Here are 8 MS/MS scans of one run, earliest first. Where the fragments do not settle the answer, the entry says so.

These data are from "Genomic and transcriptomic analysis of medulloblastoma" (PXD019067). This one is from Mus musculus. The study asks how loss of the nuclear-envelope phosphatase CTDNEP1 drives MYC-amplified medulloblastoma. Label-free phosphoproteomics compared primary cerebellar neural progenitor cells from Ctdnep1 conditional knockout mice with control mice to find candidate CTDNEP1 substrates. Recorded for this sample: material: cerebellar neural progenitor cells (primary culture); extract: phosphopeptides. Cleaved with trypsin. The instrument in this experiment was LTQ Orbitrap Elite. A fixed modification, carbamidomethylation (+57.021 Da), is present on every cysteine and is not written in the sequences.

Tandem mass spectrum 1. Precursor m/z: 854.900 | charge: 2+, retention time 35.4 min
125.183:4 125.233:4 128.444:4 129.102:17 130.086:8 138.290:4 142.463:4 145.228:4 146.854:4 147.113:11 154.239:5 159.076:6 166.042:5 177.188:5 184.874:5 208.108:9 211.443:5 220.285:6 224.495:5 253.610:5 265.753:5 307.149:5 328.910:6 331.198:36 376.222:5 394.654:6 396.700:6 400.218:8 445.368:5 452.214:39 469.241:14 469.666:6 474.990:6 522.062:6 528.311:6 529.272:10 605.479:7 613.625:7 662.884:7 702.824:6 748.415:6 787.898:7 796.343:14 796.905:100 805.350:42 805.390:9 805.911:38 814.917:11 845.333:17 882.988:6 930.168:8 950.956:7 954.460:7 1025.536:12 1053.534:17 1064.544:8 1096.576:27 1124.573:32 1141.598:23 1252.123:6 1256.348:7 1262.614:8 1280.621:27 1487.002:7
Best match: ATAERPGEAAVASS[+79.9663]PSK
Estimated probability: 85%
Runners-up: something else [15%]
PTMs: phosphorylation on S14
Formula: C67H114N21O29P
From protein: Myristoylated alanine-rich C-kinase substrate (Marcks, P26645)
Residues the ladder does not order: A1-R5, P6-A10, S13-S14, P15-S16
Peaks accounted for: 805.911 -> precursor-H3PO4^2; 331.198 -> y3; 1124.573 -> b12; 1280.621 -> b14-H3PO4; 1096.576 -> a12; 129.102 -> y1-H2O; 1053.534 -> b11; 1025.536 -> a11; 147.113 -> y1; 529.272 -> b5; 400.218 -> y4-H3PO4; 130.086 -> y1-NH3; 954.460 -> b10

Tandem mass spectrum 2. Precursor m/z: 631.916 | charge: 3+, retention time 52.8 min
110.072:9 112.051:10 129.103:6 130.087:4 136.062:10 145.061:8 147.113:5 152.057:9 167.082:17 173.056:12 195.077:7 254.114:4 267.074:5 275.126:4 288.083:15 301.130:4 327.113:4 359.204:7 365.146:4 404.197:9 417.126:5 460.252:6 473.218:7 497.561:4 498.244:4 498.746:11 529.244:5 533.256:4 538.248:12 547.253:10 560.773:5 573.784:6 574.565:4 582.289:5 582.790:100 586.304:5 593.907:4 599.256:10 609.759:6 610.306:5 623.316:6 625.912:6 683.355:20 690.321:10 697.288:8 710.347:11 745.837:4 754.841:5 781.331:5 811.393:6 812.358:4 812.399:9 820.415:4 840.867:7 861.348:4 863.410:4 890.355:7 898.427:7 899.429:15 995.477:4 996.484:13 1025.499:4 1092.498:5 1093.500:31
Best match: N[+0.9840]GDECVYHHPIS[+79.9663]PCK
Estimated probability: 90%
Runners-up: none close
PTMs: deamidation on N1 and phosphorylation on S12
Formula: C76H113N22O29PS2
From protein: Zinc finger CCCH domain-containing protein 14 (Zc3h14, Q8BJ05)
Residues the ladder does not order: N1-G2, C5-V6, Y7-H9, P10-S12, P13-C14
Peaks accounted for: 683.355 -> y6-H3PO4; 288.083 -> b3; 173.056 -> b2; 599.256 -> precursor-H3PO4^3; 690.321 -> y11-H3PO4^2; 404.197 -> y3; 110.072 -> imm(H); 145.061 -> a2; 840.867 -> y14-H3PO4^2; 473.218 -> y4-H3PO4; 609.759 -> y9^2; 129.103 -> y1-H2O; 625.912 -> precursor-H2O^3; 586.304 -> y5-H3PO4; 560.773 -> y9-H3PO4^2; 610.306 -> y10-H3PO4^2; 781.331 -> y6; 147.113 -> y1; 417.126 -> b4; 754.841 -> y12-H3PO4^2; 820.415 -> y7-H3PO4; 812.358 -> y13-H3PO4^2; 574.565 -> y13^3; 861.348 -> y13^2; 130.087 -> y1-NH3

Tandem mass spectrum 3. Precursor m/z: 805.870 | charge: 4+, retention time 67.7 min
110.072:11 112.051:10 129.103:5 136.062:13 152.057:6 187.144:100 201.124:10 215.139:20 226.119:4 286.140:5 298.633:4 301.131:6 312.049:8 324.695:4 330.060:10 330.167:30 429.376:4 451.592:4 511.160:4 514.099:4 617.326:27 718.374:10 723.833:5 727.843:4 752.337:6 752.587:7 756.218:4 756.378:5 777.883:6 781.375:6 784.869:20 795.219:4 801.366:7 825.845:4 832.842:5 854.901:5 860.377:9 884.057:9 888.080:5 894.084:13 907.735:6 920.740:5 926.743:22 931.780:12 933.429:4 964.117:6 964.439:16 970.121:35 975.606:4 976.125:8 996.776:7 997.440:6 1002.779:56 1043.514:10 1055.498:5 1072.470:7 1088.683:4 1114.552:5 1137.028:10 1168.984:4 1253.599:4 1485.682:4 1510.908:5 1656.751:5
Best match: TIDLGAAAHYTGDKAS[+79.9663]PDQNASTHTPQSSAK
Estimated probability: 90%
Runners-up: none close
PTMs: phosphorylation on S16
Formula: C131H207N40O53P
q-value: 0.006
From protein: Clathrin interactor 1 (Clint1, Q99KN9)
Residues the ladder does not order: T1-I2, A8-T11, G12-S16, P17-A21, S22-H24, P26-K31
Peaks accounted for: 187.144 -> a2; 1002.779 -> y29^3; 330.167 -> b3; 617.326 -> y6; 926.743 -> y27^3; 784.869 -> y15^2; 215.139 -> b2; 964.439 -> y28^3; 110.072 -> imm(H); 1043.514 -> y10; 201.124 -> y2-NH3; 718.374 -> y7; 1137.028 -> y22-H3PO4^2; 860.377 -> y24^3; 884.057 -> y25^3; 801.366 -> precursor-H2O^4; 752.587 -> y29^4 isotope; 907.735 -> y26^3; 777.883 -> b16-H3PO4^2; 301.131 -> int(HY); 752.337 -> y29^4; 781.375 -> precursor-H3PO4^4; 854.901 -> y17-H3PO4^2; 1055.498 -> y21-H3PO4^2; 1114.552 -> b11; 286.140 -> int(DLG); 129.103 -> y1-H2O; 226.119 -> int(PQ)

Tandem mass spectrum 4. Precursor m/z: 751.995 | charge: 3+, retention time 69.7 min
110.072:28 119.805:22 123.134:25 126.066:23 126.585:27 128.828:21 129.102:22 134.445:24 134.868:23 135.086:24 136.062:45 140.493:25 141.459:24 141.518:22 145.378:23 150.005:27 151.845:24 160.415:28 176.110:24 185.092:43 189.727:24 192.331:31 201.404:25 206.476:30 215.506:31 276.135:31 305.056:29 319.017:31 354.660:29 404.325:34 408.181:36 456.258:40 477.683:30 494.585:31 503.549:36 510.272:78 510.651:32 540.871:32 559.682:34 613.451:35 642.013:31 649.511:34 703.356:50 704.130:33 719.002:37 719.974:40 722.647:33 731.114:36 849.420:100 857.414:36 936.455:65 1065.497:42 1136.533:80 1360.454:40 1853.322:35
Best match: SPS[+79.9663]ANENSLHAESPGFSQASR with an M+1 precursor
Estimated probability: 45%
Runners-up: SPSANENS[+79.9663]LHAESPGFSQASR with an M+1 precursor [30%]; S[+79.9663]PSANENSLHAESPGFSQASR with an M+1 precursor [10%]
From protein: F-BAR and double SH3 domains protein 2 (Fchsd2, Q3USJ8)
Peaks accounted for for the first candidate: 849.420 -> y8; 1136.533 -> y11; 936.455 -> y9; 185.092 -> b2; 1065.497 -> y10; 719.002 -> precursor-H3PO4^3; 722.647 -> y20^3; 110.072 -> imm(H)

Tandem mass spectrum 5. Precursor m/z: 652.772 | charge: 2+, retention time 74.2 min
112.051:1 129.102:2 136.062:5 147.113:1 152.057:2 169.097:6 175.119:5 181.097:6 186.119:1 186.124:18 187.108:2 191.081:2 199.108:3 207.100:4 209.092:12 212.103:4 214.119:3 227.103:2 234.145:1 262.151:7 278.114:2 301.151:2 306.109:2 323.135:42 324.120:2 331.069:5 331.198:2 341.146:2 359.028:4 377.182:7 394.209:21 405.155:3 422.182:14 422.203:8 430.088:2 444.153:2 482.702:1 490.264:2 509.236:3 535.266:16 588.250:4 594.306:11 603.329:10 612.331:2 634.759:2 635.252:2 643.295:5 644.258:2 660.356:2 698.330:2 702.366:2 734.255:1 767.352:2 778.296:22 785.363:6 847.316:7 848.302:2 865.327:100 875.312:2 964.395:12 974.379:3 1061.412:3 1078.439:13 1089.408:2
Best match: EPNVSY[+79.9663]ICSR
Estimated probability: 99%
Runners-up: none close
PTMs: phosphorylation on Y6
Formula: C51H82N15O21PS
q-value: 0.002
Residues the ladder does not order: none
Peaks accounted for: 865.327 -> y6; 323.135 -> b3-H2O; 778.296 -> y5; 186.124 -> int(NV-CO); 535.266 -> y4; 422.182 -> y3; 1078.439 -> y8; 209.092 -> b2-H2O; 964.395 -> y7; 422.203 -> b4-H2O; 262.151 -> y2; 847.316 -> y6-H2O; 169.097 -> int(VS-H2O); 175.119 -> y1; 331.069 -> int(SY[+79.9663]); 588.250 -> y9^2; 212.103 -> int(PN); 405.155 -> y3-NH3; 214.119 -> int(NV); 1061.412 -> y8-NH3; 509.236 -> b5-H2O; 199.108 -> a2; 341.146 -> b3; 227.103 -> b2; 848.302 -> y6-NH3; 187.108 -> int(VS); 444.153 -> int(SY[+79.9663]I); 644.258 -> precursor-NH3^2; 301.151 -> int(NVS); 324.120 -> b3-NH3; 482.702 -> y7^2

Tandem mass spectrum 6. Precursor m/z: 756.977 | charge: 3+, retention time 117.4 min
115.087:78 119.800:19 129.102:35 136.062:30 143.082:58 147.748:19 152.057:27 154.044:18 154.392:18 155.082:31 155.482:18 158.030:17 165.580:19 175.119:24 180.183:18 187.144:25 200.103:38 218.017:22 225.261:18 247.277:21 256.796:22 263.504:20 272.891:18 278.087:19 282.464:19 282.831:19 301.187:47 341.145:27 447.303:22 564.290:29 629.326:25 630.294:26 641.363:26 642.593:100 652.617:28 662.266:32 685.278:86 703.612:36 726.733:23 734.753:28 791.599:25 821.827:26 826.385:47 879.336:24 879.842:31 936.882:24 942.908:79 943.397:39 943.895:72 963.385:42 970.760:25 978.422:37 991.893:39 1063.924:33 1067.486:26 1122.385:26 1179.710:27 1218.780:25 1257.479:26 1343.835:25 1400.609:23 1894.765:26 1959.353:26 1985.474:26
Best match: AAGSGPADTEMEEVFDHGS[+79.9663]PGK
Estimated probability: 90%
Runners-up: none close
PTMs: phosphorylation on S19
Formula: C91H138N25O39PS
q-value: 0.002
From protein: SWI/SNF-related matrix-associated actin-dependent regulator of chromatin subfamily A member 5 (Smarca5, Q91ZW3)
Residues the ladder does not order: P6-A7, T9-D16, H17-S19, P20-K22
Peaks accounted for: 942.908 -> y18-H3PO4^2; 115.087 -> a2; 143.082 -> b2; 826.385 -> y8-H3PO4; 301.187 -> y3; 963.385 -> y17^2; 991.893 -> y18^2; 200.103 -> b3; 129.102 -> y1-H2O; 1063.924 -> y20^2; 662.266 -> y6; 879.842 -> y15^2 isotope; 564.290 -> y6-H3PO4; 341.145 -> int(GPAD); 821.827 -> y14^2; 879.336 -> y15^2

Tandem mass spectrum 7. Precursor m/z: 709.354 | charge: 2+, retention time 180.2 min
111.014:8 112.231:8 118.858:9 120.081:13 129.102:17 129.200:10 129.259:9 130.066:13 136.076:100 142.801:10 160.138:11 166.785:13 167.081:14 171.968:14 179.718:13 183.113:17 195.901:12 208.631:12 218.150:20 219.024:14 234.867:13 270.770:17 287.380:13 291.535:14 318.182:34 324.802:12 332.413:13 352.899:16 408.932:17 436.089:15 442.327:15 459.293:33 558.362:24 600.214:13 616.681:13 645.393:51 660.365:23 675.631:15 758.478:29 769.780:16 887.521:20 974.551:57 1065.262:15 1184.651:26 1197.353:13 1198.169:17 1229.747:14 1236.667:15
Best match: YS[+79.9663]LSELSVLQAK
Estimated probability: 90%
Runners-up: Y[+79.9663]SLSELSVLQAK [5%]
PTMs: phosphorylation on S2
Formula: C60H101N14O23P
From protein: SH3 domain-binding protein 4 (Sh3bp4, Q921I6)
Residues the ladder does not order: Y1-L3, L9-Q10, A11-K12
Peaks accounted for for the first candidate: 136.076 -> imm(Y); 974.551 -> y9; 645.393 -> y6; 459.293 -> y4; 758.478 -> y7; 558.362 -> y5; 660.365 -> precursor-H3PO4^2; 218.150 -> y2; 887.521 -> y8; 129.102 -> y1-H2O

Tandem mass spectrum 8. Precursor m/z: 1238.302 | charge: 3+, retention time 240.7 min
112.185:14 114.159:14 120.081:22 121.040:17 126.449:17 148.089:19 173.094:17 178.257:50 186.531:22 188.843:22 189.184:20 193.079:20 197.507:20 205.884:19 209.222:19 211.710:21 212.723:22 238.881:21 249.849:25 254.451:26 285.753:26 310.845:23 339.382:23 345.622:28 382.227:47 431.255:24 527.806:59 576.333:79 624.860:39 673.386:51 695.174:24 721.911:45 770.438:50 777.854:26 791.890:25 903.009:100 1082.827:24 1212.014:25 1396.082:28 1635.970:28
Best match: APTGAPS[+79.9663]PGPPS[+79.9663]PGPVVLPAPPAPPPPPPPPPPLPPSR with an M+1 precursor
Estimated probability: 50%
Runners-up: something else [50%]
Peaks accounted for: 903.009 -> y18^2; 576.333 -> y11^2; 527.806 -> y10^2; 673.386 -> y13^2; 770.438 -> y15^2; 382.227 -> y7^2; 721.911 -> y14^2; 624.860 -> y12^2